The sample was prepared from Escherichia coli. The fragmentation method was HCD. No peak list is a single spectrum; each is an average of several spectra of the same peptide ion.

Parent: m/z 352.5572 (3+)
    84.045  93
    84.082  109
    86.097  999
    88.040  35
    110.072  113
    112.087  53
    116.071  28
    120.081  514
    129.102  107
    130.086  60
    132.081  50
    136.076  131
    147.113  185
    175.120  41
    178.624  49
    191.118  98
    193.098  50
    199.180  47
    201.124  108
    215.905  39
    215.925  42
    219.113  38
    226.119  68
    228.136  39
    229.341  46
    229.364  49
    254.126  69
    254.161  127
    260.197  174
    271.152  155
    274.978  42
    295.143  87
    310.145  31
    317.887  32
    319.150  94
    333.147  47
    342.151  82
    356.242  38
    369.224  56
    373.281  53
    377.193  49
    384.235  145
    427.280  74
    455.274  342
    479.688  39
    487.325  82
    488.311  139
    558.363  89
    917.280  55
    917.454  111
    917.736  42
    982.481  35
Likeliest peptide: NRIAIDILK (0.99)
Monoisotopic mass: 1054.6499 Da | Organism: Escherichia coli | Order not shown by the fragments: N1-R2
What each peak is: 147.113 is y1 | 260.197 is y2 | 373.281 is y3 | 488.311 is y4 | 271.152 is b2 | 384.235 is b3 | 455.274 is b4 | 129.102 is y1-18 | 130.086 is y1-17 | 254.126 is b2-17 | 356.242 is a3 | 427.280 is a4 | 84.082 is Imm-K-17 | 86.097 is Imm-L/I | 88.040 is Imm-D | 112.087 is Imm-R-17